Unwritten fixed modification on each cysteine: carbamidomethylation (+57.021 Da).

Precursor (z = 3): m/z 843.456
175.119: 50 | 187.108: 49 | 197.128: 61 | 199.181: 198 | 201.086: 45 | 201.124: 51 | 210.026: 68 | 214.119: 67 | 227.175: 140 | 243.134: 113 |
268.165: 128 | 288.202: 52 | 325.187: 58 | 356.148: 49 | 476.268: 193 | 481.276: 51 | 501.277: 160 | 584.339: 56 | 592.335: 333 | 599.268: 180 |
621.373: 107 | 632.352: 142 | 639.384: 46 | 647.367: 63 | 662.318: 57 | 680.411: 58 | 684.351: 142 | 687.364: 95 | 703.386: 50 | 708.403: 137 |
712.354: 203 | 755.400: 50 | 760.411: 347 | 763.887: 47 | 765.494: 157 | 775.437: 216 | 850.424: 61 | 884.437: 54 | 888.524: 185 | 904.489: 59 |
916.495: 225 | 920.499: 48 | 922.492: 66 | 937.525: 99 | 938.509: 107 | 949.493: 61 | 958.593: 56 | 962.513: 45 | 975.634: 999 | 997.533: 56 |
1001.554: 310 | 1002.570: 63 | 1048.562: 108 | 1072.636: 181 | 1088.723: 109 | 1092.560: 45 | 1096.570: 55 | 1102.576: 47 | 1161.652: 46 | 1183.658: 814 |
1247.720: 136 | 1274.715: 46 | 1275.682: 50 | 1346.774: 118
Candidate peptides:
1) ILEGNDIELVSNSAALIQQATTVK picked at isotope +1 | medium
2) ILEGNDIELVSN[Deamidated]SAALIQQATTVK | very low
The extra dalton could be deamidation or an isotope peak.
Species: Homo sapiens
Neutral mass: 2527.346 Da (M+1 peak)
Fragment ions under the best match:
| m/z | ion |
|---|---|
| 647.367 | y(6) |
| 775.437 | y(7) +Q |
| 888.524 | y(8) +I |
| 1072.636 | y(10) +AL |
| 227.175 | b(2) +IL |
| 755.400 | b(7) |
| 884.437 | b(8) +E |
| 997.533 | b(9) +L |
| 1096.570 | b(10) +V |
| 199.181 | a(2) |

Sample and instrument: The material is from Homo sapiens. Conditions of this sample: material: lung tissue; clinical group: lung adenocarcinoma tumor; method: nanoLC-MS/MS, Q Exactive Plus, data-dependent, label-free. Fragmentation mode: HCD.